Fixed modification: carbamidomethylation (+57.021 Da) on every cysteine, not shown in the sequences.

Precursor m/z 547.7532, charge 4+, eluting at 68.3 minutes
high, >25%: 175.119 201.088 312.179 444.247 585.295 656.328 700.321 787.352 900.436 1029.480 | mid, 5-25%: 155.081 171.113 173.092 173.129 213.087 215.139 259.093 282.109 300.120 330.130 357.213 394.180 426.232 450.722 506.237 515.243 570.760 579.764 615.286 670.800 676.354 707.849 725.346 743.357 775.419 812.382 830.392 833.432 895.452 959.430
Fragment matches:
- int. EA-CO, 173.092
- y1, 175.119
- int. EA, 201.088
- int. PD, 213.087
- int. EE, 259.093
- int. SPD-H2O, 282.109
- int. SPD, 300.120
- y2, 312.179
- int. EAE, 330.130
- b3, 357.213
- y6^2, 394.180
- b4-H2O, 426.232
- b4, 444.247
- y7^2, 450.722
- y8-H2O^2, 506.237
- y8^2, 515.243
- y9-H2O^2, 570.760
- y9^2, 579.764
- y4, 585.295
- y10^2, 615.286
- b6, 656.328
- y11-H2O^2, 670.800
- y5, 700.321
- b7-H2O, 725.346
- b7, 743.357
- y6, 787.352
- b8-H2O, 812.382
- b8, 830.392
- y7, 900.436
- b9, 959.430
- y8, 1029.480
Sequence: KEVSPDSSEAEELSDCLHR (secure)
PTMs: only the fixed ones
Molecular formula: C88H142N26O37S
Matched intensity: 87%
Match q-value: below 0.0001
Protein match: Chloride channel CLIC-like protein 1 (Clcc1, Q99LI2)
Position in protein: 52-70
Organism: Mus musculus
Precursor neutral mass: 2186.984 Da
Residues the ladder does not order: K1-V3, P5-D6, C16-L17

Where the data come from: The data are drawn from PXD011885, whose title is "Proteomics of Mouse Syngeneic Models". Biological source: Mus musculus. Sample details: strain: RENCA; tumor type: renal cancer; extract: membrane-enriched fraction. Protease for the digest: trypsin. Acquisition: HCD on Q Exactive.